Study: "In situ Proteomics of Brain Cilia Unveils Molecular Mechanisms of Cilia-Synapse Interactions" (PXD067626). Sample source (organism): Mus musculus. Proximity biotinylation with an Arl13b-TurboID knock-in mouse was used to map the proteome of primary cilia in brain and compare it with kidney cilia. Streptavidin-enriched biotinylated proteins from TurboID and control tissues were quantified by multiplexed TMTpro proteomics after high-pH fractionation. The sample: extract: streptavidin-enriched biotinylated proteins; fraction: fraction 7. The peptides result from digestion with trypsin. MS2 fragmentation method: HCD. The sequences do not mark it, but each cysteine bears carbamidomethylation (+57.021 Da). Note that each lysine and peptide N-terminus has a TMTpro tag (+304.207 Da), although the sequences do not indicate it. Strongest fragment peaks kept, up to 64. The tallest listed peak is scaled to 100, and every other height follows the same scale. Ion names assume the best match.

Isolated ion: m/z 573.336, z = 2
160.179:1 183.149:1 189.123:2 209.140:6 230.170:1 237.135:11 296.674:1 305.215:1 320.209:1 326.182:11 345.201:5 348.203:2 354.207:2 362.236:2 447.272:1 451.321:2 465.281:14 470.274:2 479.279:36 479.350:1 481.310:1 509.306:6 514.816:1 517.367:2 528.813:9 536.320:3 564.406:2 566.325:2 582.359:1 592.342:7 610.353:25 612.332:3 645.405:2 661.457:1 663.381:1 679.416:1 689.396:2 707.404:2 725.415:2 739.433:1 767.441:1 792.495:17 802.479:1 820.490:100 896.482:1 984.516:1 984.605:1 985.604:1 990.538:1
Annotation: y2 = 189.123, y3 = 326.182, y5 = 536.320, b1 = 362.236, b2 = 509.306, b3 = 610.353, b4 = 707.404, b5 = 820.490, b6^2+ = 479.279, b7^2+ = 528.813, b3-H2O = 592.342, b4-H2O = 689.396, b5-H2O = 802.479, b6-H2O^2+ = 470.274, a2 = 481.310, a3 = 582.359, a5 = 792.495, int HV-CO = 209.140, int HV = 237.135, int PLH = 348.203, int PLHV = 447.272, whole tag = 305.215
Candidates:
1. GFTPLHVA: near certain, 99%
Mods: only the fixed ones
Molecular formula: C48[13C]7H85N11[15N]2O13
Explained intensity: 81%
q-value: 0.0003
Termini: one end was not made by the enzyme
Residues the ladder does not order: none